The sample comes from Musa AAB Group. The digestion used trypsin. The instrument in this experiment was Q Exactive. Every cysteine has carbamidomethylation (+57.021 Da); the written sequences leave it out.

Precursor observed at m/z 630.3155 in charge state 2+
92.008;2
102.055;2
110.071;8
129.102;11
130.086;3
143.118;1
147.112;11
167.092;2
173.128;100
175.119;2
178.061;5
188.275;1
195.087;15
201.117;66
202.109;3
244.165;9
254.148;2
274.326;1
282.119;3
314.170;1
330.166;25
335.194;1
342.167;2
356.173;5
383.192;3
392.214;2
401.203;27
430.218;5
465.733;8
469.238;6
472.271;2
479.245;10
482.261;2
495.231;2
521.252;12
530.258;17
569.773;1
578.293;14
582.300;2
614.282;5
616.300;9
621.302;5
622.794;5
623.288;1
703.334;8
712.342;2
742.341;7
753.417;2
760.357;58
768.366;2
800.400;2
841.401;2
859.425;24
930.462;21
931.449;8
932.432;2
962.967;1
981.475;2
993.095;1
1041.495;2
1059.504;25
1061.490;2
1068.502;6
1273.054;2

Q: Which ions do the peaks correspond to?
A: y1 at 147.112 | y3 at 335.194 | y4 at 392.214 | y5 at 479.245 | y6 at 616.300 | y7 at 703.334 | y8 at 760.357 | y9 at 859.425 | y9²⁺ at 430.218 | y10 at 930.462 | y10²⁺ at 465.733 | y11 at 1059.504 | y11²⁺ at 530.258 | b3 at 330.166 | b4 at 401.203 | y1-H2O at 129.102 | y1-NH3 at 130.086 | y8-H2O at 742.341 | y11-H2O at 1041.495 | y11-H2O²⁺ at 521.252 | b4-H2O at 383.192 | b5-H2O at 482.261 | a2 at 173.128 | prec-H2O²⁺ at 621.302 | internal-GSH at 282.119 | internal-IEA at 314.170 | immonium E at 102.055 | immonium H at 110.071

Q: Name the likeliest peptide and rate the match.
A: SIEAVGSHSGSTK - 99%

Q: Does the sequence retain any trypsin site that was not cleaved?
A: Zero.